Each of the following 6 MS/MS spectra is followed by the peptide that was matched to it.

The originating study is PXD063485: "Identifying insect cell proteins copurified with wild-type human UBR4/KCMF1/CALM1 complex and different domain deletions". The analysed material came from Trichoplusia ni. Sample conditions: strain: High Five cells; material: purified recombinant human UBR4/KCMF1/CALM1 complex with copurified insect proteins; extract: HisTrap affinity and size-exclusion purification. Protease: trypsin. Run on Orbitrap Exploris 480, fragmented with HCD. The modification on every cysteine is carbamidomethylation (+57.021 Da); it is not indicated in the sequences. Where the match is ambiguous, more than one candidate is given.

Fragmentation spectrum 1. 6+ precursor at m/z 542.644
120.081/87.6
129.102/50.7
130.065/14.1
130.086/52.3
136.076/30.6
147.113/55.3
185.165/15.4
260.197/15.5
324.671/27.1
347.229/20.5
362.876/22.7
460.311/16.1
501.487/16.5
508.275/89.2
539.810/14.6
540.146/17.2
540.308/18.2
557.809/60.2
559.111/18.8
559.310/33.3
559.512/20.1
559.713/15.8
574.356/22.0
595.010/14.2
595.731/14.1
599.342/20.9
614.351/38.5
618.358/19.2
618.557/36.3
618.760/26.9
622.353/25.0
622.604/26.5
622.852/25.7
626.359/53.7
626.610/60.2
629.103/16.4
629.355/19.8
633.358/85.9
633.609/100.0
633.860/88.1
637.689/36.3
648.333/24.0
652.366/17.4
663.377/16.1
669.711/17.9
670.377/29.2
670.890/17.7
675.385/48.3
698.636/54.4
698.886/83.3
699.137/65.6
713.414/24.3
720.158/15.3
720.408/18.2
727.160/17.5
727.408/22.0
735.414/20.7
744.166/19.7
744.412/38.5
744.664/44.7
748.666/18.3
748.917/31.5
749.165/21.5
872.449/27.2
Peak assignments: y1 (147.11); y2 (260.20); y3 (347.23); y4 (460.31); y5 (574.36); y12²⁺ (720.41); y17³⁺ (637.69); y18³⁺ (675.39); b8²⁺ (508.28); b9²⁺ (557.81); b10²⁺ (614.35); b11²⁺ (670.89); b12²⁺ (735.41); y1-H2O (129.10); y1-NH3 (130.09); y11-H2O²⁺ (633.36); precursor-NH3⁶⁺ (539.81); imm F (120.08); imm Y (136.08); y11-H2O²⁺ isotope (633.86)
First choice: YPRVTRQNVLLETAGLRRPATHFNLSLK, probable
Modified residues: none | Monoisotopic mass: 3249.8211 Da | Bonds covered: 11 of 27 | Taxon: Trichoplusia ni | Precursor neutral mass: 3249.820 Da

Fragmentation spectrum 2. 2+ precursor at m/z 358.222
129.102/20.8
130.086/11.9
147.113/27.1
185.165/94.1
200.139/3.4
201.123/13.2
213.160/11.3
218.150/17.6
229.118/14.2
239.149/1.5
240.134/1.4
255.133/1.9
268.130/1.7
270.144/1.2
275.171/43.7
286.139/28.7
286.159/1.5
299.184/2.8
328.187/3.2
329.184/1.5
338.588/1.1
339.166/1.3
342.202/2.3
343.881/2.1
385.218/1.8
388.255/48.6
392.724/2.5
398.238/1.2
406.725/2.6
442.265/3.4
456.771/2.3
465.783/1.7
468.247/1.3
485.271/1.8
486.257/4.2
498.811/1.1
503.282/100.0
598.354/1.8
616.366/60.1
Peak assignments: y1 (147.11); y2 (218.15); y3 (275.17); y4 (388.26); y5 (503.28); y6 (616.37); b2 (213.16); b3 (328.19); y1-H2O (129.10); y1-NH3 (130.09); y2-H2O (200.14); y2-NH3 (201.12); y5-H2O (485.27); y5-NH3 (486.26); y6-H2O (598.35); a2 (185.17); ID internal (229.12); DLG internal (286.14); IDL internal (342.20)
First choice: VIDLGAK, secure
Modified residues: none | Monoisotopic mass: 714.4276 Da | Bonds covered: 6 of 6 | Taxon: Trichoplusia ni | Precursor neutral mass: 714.429 Da

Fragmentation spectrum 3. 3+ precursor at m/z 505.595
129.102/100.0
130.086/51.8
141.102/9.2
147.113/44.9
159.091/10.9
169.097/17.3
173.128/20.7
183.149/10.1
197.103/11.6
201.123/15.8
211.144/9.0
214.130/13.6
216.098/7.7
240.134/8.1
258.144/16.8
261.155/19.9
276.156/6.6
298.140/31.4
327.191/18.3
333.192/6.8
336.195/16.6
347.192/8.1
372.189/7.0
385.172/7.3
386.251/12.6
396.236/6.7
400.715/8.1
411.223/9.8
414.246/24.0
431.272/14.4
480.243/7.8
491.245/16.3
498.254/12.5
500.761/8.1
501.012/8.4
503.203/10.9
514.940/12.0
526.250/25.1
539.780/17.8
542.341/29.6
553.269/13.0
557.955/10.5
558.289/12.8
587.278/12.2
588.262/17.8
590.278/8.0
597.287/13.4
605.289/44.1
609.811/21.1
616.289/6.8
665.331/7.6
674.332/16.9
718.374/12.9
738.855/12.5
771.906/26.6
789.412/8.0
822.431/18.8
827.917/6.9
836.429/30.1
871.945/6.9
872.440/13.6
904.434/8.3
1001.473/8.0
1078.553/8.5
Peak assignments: y1 (147.11); y2 (261.16); y4 (491.25); y5 (605.29); y6 (718.37); y7 (789.41); y8 (904.43); b2 (201.12); b5 (498.25); y1-H2O (129.10); y1-NH3 (130.09); y3-H2O (372.19); y5-H2O (587.28); y5-NH3 (588.26); b5-H2O (480.24); a2 (173.13); PAE internal (298.14); SPAE internal (385.17); PAEI internal (411.22); PAEID internal (526.25); PAEIDA internal (597.29)
First choice: LSPAEIDALNTENK, secure
Modified residues: none | Monoisotopic mass: 1513.7624 Da | Bonds covered: 9 of 13 | Taxon: Trichoplusia ni | Precursor neutral mass: 1513.763 Da

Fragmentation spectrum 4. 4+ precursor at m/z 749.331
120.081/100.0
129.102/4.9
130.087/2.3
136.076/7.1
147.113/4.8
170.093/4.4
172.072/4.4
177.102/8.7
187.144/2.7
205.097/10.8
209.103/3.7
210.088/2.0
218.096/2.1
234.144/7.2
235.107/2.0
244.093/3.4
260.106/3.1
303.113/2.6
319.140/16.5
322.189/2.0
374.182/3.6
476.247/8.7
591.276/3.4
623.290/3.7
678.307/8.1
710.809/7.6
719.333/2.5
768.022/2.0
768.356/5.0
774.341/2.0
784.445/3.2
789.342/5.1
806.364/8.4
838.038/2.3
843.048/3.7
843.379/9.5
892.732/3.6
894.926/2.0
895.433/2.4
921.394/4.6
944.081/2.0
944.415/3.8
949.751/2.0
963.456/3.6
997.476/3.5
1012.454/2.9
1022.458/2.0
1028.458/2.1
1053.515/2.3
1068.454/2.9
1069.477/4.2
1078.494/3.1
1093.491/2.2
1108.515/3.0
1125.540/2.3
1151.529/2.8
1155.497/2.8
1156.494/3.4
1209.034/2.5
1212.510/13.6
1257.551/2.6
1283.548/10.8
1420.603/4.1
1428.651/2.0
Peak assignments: y1 (147.11); y2 (234.14); y4 (476.25); y5 (591.28); y6 (678.31); y7 (806.36); y8 (921.39); y9 (1068.45); y10 (1155.50); y11 (1212.51); y12 (1283.55); y13 (1420.60); y13²⁺ (710.81); y17²⁺ (894.93); y18²⁺ (963.46); y21²⁺ (1151.53); y21³⁺ (768.02); y22²⁺ (1209.03); y24³⁺ (892.73); y26³⁺ (949.75); b2 (205.10); b3 (319.14); y1-H2O (129.10); y1-NH3 (130.09); y7-NH3 (789.34); y19-NH3²⁺ (1012.45); y20-NH3²⁺ (1069.48); b19-H2O²⁺ (1028.46); a2 (177.10); GN internal (172.07); HA internal (209.10); SF internal (235.11); QD internal (244.09); MQ internal (260.11); GNM internal (303.11); HAL internal (322.19); imm F (120.08); y21³⁺ isotope (768.36); y17²⁺ isotope (895.43); y10 isotope (1156.49)
First choice: FGNMQDFNDHALAIHAGSFDQSDNQSK, secure
Modified residues: none | Monoisotopic mass: 2993.2998 Da | Bonds covered: 19 of 26 | Taxon: Trichoplusia ni | Precursor neutral mass: 2993.295 Da

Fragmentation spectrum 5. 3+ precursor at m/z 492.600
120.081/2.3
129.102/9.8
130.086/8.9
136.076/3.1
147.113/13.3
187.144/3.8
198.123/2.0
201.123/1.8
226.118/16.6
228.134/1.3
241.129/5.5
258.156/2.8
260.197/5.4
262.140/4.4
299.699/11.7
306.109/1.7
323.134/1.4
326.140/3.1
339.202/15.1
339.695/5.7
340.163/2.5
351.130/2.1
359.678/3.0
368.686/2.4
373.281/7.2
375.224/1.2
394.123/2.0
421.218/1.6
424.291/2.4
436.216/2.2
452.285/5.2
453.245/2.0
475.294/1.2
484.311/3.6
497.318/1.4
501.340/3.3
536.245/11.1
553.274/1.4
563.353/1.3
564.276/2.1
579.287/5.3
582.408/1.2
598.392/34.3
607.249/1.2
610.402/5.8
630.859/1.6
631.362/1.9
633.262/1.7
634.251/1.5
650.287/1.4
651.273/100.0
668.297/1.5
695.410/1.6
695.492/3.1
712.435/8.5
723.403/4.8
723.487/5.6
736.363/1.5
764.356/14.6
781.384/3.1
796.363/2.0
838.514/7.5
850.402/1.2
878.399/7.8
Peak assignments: y1 (147.11); y2 (260.20); y3 (373.28); y3²⁺ (187.14); y4 (501.34); y5 (598.39); y5²⁺ (299.70); y6 (712.44); b2 (258.16); b3 (421.22); b4 (536.25); b5 (651.27); b5²⁺ (326.14); b6 (764.36); b7 (878.40); y1-H2O (129.10); y1-NH3 (130.09); y4-NH3 (484.31); y6-NH3 (695.41); b2-NH3 (241.13); b5-H2O (633.26); b5-NH3 (634.25); a6 (736.36); a7 (850.40); PQ-CO internal (198.12); PQ internal (226.12); IN internal (228.13); PQL internal (339.20); NPQ internal (340.16); YDD internal (394.12); PQLL internal (452.29); INPQ internal (453.25); imm Y (136.08)
First choice: TRYDDINPQLLK, secure
Modified residues: none | Monoisotopic mass: 1474.7780 Da | Bonds covered: 10 of 11 | Taxon: Trichoplusia ni | Precursor neutral mass: 1474.778 Da

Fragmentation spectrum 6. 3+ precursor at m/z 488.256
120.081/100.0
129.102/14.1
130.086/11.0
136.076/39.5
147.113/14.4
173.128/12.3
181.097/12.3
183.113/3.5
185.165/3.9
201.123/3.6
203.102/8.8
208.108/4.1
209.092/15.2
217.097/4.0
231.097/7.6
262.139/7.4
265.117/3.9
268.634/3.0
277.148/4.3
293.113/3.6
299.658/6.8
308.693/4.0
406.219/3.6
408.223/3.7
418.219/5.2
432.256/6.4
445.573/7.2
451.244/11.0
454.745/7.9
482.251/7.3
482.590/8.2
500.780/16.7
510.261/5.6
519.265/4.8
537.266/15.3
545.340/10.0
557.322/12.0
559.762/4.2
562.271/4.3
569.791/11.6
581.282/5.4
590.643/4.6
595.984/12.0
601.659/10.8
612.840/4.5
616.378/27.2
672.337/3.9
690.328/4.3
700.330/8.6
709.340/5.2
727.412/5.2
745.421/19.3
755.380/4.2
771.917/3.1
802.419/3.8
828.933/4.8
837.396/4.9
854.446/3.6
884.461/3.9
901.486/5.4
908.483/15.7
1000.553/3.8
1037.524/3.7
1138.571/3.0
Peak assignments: y1 (147.11); y3 (432.26); y4 (545.34); y5 (616.38); y5²⁺ (308.69); y6 (745.42); y7 (908.48); y7²⁺ (454.75); y8 (1037.52); y8²⁺ (519.27); y9 (1138.57); y9²⁺ (569.79); y11³⁺ (445.57); y1-H2O (129.10); y1-NH3 (130.09); y6-H2O (727.41); y8-H2O²⁺ (510.26); b2-H2O (208.11); b2-NH3 (209.09); b4-H2O (408.22); b5-H2O (537.27); b6-H2O (700.33); precursor-H2O³⁺ (482.25); VT-CO internal (173.13); VT-H2O internal (183.11); VT internal (201.12); TE-CO internal (203.10); TE internal (231.10); EY-CO internal (265.12); EY internal (293.11); imm Y (136.08); precursor-H2O³⁺ isotope (482.59)
First choice: QPVTEYEAIREK, secure
Modified residues: none | Monoisotopic mass: 1461.7464 Da | Bonds covered: 9 of 11 | Precursor neutral mass: 1461.746 Da